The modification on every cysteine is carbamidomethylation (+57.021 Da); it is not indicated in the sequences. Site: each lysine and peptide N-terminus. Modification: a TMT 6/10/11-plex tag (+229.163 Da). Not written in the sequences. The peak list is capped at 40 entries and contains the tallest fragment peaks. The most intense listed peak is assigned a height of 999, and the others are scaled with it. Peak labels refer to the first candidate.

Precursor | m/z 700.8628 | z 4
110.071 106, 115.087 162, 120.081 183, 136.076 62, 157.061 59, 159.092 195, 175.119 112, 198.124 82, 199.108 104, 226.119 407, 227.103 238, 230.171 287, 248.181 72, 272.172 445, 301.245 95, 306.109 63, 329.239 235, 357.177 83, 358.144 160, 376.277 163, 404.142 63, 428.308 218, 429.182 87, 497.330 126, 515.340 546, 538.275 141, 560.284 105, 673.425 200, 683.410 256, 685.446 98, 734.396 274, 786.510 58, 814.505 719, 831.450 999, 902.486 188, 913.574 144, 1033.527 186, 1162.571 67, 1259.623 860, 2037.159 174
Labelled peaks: 175.119 [y1 +R] | 272.172 [y2 +P] | 538.275 [y4 +HE] | 734.396 [y6 +PV] | 831.450 [y7 +P] | 902.486 [y8 +A] | 1033.527 [y9 +M] | 1162.571 [y10 +E] | 1259.623 [y11 +P] | 329.239 [b1 +V] | 428.308 [b2 +V] | 515.340 [b3 +S] | 814.505 [b5 +WL] | 913.574 [b6 +V] | 497.330 [b3-H2O] | 683.410 [b4-H2O] | 301.245 [a1] | 786.510 [a5] | 198.124 [internal-PQ-CO] | 199.108 [internal-PE-CO] | 226.119 [internal-PQ] | 227.103 [internal-PE] | 358.144 [internal-PEM] | 404.142 [internal-SSDN] | 429.182 [internal-PEMA] | 560.284 [internal-PPVHE] | 110.071 [Imm-H] | 159.092 [Imm-W] | 230.171 [tag ion]
Interpretation: VVSWLVSSDNPQPEMAPPVHEPR
Match probability: 0.99
Runners-up: none
Modified residues: only the fixed ones
Intensity explained: 85%
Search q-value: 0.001
Protein match: Segment polarity protein dishevelled homolog DVL-2 (DVL2, O14641)
Protein's organism: Homo sapiens
Observed mass: 2799.422 Da
Order taken from the database: W4-L5, S7-Q12, P18-V19, H20-E21

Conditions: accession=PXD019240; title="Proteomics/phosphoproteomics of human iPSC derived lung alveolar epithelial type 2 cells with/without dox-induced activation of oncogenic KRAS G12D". The sample originates from Homo sapiens. Conditions of this sample: strain: iPSC line with NKX2-1 GFP and SFTPC tdTomato reporters; material: iPSC-derived alveolar epithelial type 2 cells; genotype: doxycycline-inducible KRAS G12D in AAVS1; extract: whole proteome; tmt mix: doxycycline vs vehicle. enzyme=trypsin. MS instrument: Q Exactive HF-X. Multiply charged fragments may be listed at their singly charged m/z, since the data were charge-deconvoluted.